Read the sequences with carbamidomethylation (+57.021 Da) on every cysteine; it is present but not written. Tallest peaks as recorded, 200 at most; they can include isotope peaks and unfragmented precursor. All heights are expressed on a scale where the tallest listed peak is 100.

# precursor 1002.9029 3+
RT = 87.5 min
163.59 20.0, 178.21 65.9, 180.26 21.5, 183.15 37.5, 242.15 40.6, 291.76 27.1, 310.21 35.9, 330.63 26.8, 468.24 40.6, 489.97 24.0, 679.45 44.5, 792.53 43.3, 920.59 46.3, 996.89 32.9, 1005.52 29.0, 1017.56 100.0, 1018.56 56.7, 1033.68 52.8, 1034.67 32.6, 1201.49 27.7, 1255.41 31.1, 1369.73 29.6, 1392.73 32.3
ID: LGAKPLVIQLPIGAENDFIGIIDLVEMK
Conf.: 0.90
Modified residues: none
Theoretical neutral mass: 3005.6875 Da
Intensity explained: 59%
Bonds covered: 7 of 27
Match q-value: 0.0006
Peak assignments: 242.15 b3; 310.21 internal PLV; 468.24 internal PIGAE; 679.45 b7; 792.53 b8; 920.59 b9; 996.89 precursor-H2O^3; 1017.56 y9; 1018.56 y9 M+1; 1033.68 b10; 1392.73 y12

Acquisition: organism=Mycolicibacterium smegmatis. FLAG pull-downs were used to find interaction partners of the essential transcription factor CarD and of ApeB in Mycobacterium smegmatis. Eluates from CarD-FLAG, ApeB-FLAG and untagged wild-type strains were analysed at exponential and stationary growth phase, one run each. Experimental condition: material: cells; genotype: ApeB-FLAG; treatment: anhydrotetracycline induction; dose: 10 ng/mL anhydrotetracycline; time: stationary phase (24 h); medium: Middlebrook 7H9 with 0.2% glycerol and 0.05% Tween 80; extract: anti-FLAG immunoprecipitation eluate. Protease used: trypsin. The instrument in this experiment was Orbitrap Fusion Lumos; ions were fragmented by HCD.